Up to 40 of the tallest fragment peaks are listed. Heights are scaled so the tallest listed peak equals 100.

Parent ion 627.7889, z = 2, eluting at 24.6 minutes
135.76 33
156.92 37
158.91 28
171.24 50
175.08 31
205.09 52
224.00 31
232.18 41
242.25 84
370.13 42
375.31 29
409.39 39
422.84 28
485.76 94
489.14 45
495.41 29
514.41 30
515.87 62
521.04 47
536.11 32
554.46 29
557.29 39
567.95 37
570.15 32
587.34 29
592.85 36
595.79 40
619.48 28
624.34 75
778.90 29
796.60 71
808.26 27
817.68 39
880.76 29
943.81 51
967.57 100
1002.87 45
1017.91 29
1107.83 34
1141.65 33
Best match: DATSGQATYGAGR (prob. 95%)
Modified residues: none; Chemical formula: C50H79N17O21; Precursor error: -0.3 ppm; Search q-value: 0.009; Source protein: DUF1684 domain-containing protein (DR_1390, Q9RUJ6); Protein's organism: Deinococcus radiodurans; Order not shown by the fragments: A2-T3, G5-A7, T8-A11
Peak labels: 158.91 a2, 175.08 y1, 232.18 y2, 375.31 b4, 570.15 y12++, 624.34 y6, 967.57 y10

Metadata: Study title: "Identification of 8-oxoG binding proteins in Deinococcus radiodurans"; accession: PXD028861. Sampled organism(s): Deinococcus radiodurans R1 = ATCC 13939 = DSM 20539. Recorded for this sample: strain: R1 (ATCC 13939); material: whole-cell lysate; genotype: wild type; treatment: 8-oxoG-modified RNA bait; medium: TGY; time: harvested at OD600 0.8; extract: RNA affinity pull-down eluate. Protease: trypsin. Fragmentation mode: HCD. Fragment masses are of low resolution, good to about 0.5 m/z.